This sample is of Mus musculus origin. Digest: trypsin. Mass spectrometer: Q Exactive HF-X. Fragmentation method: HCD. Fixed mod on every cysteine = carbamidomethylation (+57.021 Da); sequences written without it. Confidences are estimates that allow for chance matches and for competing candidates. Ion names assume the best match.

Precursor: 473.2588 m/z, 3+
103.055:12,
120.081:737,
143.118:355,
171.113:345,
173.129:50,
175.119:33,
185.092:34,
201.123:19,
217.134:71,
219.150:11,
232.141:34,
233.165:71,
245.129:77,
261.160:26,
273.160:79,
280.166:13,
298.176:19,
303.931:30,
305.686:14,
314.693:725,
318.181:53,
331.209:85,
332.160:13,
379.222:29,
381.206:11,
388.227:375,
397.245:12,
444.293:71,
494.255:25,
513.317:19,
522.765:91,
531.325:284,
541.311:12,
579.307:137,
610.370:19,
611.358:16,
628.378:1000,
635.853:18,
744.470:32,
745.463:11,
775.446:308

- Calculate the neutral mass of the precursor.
  Neutral mass: 1416.755 Da; formula: (m/z − 1.00728) × 3.

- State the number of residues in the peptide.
  A total of 12 residues.

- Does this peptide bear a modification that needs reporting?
  Modifications to report: none.

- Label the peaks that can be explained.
  y1 175.119
y6^2 381.206
y8^2 494.255
y9^2 522.765
y10^2 579.307
y11^2 635.853
b2 261.160
a2 233.165
immonium F 120.081

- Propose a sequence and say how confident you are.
  FLIGPEGEPFRR
Conf.: firm

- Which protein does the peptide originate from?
  Glutathione peroxidase 2 (Gpx2, Q9JHC0), residues 157 to 168.